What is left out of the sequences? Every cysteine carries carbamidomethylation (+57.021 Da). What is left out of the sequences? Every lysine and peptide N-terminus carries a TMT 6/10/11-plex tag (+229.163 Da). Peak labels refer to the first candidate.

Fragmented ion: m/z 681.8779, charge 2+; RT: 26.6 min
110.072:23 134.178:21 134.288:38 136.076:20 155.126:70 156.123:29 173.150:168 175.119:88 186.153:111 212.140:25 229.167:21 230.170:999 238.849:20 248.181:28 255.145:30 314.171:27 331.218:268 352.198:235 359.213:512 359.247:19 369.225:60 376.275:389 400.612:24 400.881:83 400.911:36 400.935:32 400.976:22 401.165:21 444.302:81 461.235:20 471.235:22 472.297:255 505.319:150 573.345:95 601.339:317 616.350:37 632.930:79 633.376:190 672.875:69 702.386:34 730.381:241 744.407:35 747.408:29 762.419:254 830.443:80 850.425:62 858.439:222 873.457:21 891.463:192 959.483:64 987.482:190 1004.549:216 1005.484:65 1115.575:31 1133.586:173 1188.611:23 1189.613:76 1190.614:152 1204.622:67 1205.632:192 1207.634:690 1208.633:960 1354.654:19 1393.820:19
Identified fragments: 376.28 = y1 +K, 505.32 = y2 +E, 633.38 = y3 +Q, 762.42 = y4 +E, 891.46 = y5 +E, 1004.55 = y6 +L, 359.21 = b1 +E, 472.30 = b2 +L, 601.34 = b3 +E, 730.38 = b4 +E, 858.44 = b5 +Q, 987.48 = b6 +E, 359.25 = y1-NH3, 616.35 = y3-NH3, 744.41 = y4-H2O, 873.46 = y5-H2O, 331.22 = a1, 444.30 = a2, 573.35 = a3, 702.39 = a4, 830.44 = a5, 959.48 = a6, 672.88 = parent-H2O^2, 230.17 = whole tag
Ranking:
  ELEEQEK	probable, 90%
  EIEEQEK	unlikely, 5%
The sequence fits with Ile and with Leu.
Mass error: -2.3 ppm
Bond coverage: 6 of 6
Precursor neutral mass: 1361.741 Da
Order taken from the database: none

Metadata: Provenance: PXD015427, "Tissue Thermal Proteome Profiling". The sample under study is from Rattus norvegicus. enzyme=trypsin. Instrument: Q Exactive (fragmentation by HCD).